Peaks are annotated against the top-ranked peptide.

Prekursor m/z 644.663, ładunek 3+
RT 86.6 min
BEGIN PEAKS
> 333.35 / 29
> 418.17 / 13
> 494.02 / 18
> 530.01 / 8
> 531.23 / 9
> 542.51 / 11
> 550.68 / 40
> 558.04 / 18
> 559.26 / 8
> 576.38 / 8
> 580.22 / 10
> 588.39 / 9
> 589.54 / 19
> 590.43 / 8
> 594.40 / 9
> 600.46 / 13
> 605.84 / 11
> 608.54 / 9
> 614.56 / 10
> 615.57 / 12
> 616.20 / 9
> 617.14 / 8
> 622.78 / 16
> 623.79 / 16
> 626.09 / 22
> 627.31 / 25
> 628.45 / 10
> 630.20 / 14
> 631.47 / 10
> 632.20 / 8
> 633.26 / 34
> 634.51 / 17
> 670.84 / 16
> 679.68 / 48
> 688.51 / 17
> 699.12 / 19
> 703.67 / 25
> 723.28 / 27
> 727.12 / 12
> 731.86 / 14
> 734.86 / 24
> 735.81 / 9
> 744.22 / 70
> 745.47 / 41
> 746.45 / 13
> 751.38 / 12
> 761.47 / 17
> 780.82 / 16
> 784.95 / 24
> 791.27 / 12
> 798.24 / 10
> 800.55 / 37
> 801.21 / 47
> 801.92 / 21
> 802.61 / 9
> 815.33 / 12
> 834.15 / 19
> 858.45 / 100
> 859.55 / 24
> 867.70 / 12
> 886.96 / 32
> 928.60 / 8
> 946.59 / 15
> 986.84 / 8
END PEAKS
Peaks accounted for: 589.54: y5, 688.51: y6, 986.84: y8, 494.02: y8++, 550.68: y9++, 679.68: y11++, 744.22: y12++, 800.55: y13++, 858.45: y14++, 886.96: y15++, 333.35: b3, 946.59: b8, 723.28: b12++, 590.43: y5 isotope
Proposed peptides:
* C(cam)GDLEEELK(cam)IVTNNLK - 70%
* C(cam)GDLEEELKIVTNNLK(cam) - 10%
The fragments leave the site open.
Precursor neutral mass: 1930.967 Da

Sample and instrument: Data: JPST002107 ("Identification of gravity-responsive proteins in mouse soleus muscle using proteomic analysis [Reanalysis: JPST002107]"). Sample species: Mus musculus. Digestion protease: trypsin. Fragmentation was carried out by CID, with LTQ Orbitrap Elite as the instrument. Fragment masses are of low resolution, good to about 0.5 m/z.